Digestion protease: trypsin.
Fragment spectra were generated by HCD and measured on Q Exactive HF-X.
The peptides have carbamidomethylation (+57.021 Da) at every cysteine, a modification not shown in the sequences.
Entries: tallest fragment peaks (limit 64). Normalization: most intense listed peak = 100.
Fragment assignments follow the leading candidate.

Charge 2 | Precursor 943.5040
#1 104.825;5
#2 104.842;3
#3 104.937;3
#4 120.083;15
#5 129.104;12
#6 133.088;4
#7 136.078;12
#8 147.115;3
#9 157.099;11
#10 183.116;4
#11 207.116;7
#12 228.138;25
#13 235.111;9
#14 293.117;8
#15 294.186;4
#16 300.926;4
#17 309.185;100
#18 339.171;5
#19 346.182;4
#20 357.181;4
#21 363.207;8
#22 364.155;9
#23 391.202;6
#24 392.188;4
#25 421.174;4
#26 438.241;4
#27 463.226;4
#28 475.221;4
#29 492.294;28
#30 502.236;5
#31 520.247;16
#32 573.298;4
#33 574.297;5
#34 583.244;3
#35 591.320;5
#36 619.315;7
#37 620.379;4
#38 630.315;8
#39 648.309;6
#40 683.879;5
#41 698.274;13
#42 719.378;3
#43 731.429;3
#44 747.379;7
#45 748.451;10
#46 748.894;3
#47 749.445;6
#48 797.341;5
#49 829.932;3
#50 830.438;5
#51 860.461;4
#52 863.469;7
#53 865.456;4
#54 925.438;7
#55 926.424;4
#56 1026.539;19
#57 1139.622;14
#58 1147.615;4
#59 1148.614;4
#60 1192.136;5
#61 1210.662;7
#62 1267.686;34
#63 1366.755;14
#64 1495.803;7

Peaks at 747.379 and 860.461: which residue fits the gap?
The step is 113.082; leucine or isoleucine (L/I) has residue mass 113.084 and matches it.

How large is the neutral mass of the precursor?
The neutral mass is 1884.993 Da, from (m/z − 1.00728) × 2.

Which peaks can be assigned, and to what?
{"y11": 1267.686, "y4": 492.294, "b3": 228.138, "y8": 1026.539, "b5": 520.247, "imm F": 120.083, "y9": 1139.622, "y12": 1366.755, "imm Y": 136.078, "a2": 129.104, "b2": 157.099, "y6": 748.451, "AYE internal": 364.155, "AY internal": 235.111, "YE internal": 293.117, "a4": 363.207, "b8": 747.379, "y10": 1210.662, "AY-CO internal": 207.116, "b6": 619.315, "y7": 863.469, "y13": 1495.803, "b4": 391.202, "a6": 591.320, "y12++": 683.879, "b5-H2O": 502.236, "y14++ isotope": 830.438, "EVGA internal": 357.181, "y15++": 865.456, "y5": 620.379, "PTF internal": 346.182, "VAYE internal": 463.226, "b9": 860.461, "y2": 294.186, "YEV internal": 392.188, "y14++": 829.932, "y1": 147.115, "a8": 719.378}

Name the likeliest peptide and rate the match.
#1 GVAYEVGAIYDQKPTFK (99%)